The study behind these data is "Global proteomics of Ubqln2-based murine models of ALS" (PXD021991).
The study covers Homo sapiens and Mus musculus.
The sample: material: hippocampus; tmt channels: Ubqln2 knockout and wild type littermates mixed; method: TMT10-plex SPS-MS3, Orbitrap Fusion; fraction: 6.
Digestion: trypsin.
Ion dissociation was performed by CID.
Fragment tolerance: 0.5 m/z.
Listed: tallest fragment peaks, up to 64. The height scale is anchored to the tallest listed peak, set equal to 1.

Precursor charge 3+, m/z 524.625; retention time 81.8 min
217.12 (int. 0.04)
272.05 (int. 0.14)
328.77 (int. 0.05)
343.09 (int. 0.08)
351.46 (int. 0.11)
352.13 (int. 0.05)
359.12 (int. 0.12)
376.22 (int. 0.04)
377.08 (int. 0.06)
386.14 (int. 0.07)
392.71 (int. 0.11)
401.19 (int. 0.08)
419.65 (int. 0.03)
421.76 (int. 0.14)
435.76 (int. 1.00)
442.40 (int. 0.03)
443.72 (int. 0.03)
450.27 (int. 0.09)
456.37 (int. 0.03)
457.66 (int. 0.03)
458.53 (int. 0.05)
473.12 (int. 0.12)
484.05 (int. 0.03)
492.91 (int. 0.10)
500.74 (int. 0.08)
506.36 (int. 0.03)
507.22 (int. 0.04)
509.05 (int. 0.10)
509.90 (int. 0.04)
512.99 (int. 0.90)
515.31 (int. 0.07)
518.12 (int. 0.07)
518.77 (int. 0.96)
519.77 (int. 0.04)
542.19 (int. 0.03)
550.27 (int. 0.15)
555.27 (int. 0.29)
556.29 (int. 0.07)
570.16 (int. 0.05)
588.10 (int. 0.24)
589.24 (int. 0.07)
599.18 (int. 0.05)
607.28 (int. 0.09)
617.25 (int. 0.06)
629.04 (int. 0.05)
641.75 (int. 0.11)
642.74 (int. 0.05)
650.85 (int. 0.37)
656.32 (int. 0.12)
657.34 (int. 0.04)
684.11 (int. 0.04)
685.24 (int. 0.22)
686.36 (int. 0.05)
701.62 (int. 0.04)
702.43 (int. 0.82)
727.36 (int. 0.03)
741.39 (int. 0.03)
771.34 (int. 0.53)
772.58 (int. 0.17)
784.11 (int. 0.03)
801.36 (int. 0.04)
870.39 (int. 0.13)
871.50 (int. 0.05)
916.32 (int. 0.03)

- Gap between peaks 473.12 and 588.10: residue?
  The two peaks differ by 114.98; this matches aspartate (D), residue mass 115.03.

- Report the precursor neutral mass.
  Take the m/z, subtract 1.00728, multiply what remains by 3, and you get 1570.853 Da.

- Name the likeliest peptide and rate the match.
    (+229.16)-VLITDVNDNSPR, 0.99

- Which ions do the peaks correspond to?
  - 272.05: y2
- 351.46: y6(2+)
- 359.12: y3
- 401.19: y7(2+)
- 435.76: b6(2+)
- 473.12: y4
- 492.91: b7(2+)
- 509.05: y9(2+)
- 518.77: precursor-H2O(3+)
- 550.27: b8(2+)
- 555.27: b3
- 556.29: b3+i
- 570.16: y5-H2O
- 588.10: y5
- 589.24: y5+i
- 607.28: b9(2+)
- 641.75: b10-H2O(2+)
- 650.85: b10(2+)
- 656.32: b4
- 657.34: b4+i
- 771.34: b5
- 801.36: y7
- 870.39: b6
- 871.50: b6+i
- 916.32: y8

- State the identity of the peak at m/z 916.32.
  It is y8 at m/z 916.32: the last 8 residues (DVNDNSPR), charge 1+.

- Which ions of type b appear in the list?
  b3, b4, b5, b6, b7, b8, b9 and b10.